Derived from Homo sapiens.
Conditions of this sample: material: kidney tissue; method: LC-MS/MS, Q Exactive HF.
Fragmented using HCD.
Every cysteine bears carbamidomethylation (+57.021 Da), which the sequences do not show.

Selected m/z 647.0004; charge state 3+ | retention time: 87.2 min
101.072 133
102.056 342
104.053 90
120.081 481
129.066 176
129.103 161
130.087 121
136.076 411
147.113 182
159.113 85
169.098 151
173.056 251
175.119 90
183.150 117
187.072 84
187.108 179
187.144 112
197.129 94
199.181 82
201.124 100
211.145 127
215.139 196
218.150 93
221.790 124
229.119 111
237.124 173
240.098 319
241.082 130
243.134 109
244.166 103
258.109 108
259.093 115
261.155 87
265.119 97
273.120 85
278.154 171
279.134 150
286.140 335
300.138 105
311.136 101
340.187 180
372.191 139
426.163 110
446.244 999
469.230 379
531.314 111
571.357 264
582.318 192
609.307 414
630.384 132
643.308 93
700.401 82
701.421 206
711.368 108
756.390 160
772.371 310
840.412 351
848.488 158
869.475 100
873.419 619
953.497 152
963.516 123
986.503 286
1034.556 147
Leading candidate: VSGQPLEEIITYYPAMK
How sure: very high, 99%
PTMs: none; Mass error: -0.8 ppm; Share of listed intensity explained: 63%; Bonds covered: 11 of 16; Protein match: Prostaglandin E synthase 2 (PTGES2, Q9H7Z7); Location: 177-193; Organism: Homo sapiens; Precursor neutral mass: 1937.979 Da; Order not fixed by the main ion series: V1-S2, G3-Q4, P5-E7, P14-A15
Assignments:
101.072 133 Imm-Q
102.056 342 Imm-E
104.053 90 Imm-M
120.081 481 unknown
129.066 176 unknown
129.103 161 y1-H2O
130.087 121 y1-NH3
136.076 411 Imm-Y
147.113 182 y1
159.113 85 a2
169.098 151 b2-H2O
173.056 251 unknown
175.119 90 unknown
183.150 117 internal-PL-CO
187.072 84 unknown
187.108 179 b2
187.144 112 internal-IT-CO
197.129 94 internal-IT-H2O
199.181 82 unknown
201.124 100 unknown
211.145 127 internal-PL
215.139 196 internal-IT
218.150 93 unknown
221.790 124 unknown
229.119 111 unknown
237.124 173 internal-TY-CO
240.098 319 unknown
241.082 130 internal-EE-H2O
243.134 109 internal-LE
244.166 103 unknown
258.109 108 unknown
259.093 115 internal-EE
261.155 87 unknown
265.119 97 internal-TY
273.120 85 internal-SGQ
278.154 171 y2
279.134 150 unknown
286.140 335 unknown
300.138 105 internal-PAM
311.136 101 unknown
340.187 180 internal-PLE
372.191 139 b4
426.163 110 unknown
446.244 999 y4
469.230 379 internal-PLEE
531.314 111 unknown
571.357 264 unknown
582.318 192 internal-PLEEI
609.307 414 y5
630.384 132 unknown
643.308 93 unknown
700.401 82 unknown
701.421 206 unknown
711.368 108 b7
756.390 160 unknown
772.371 310 y6
840.412 351 b8
848.488 158 unknown
869.475 100 unknown
873.419 619 y7
953.497 152 b9
963.516 123 unknown
986.503 286 y8
1034.556 147 unknown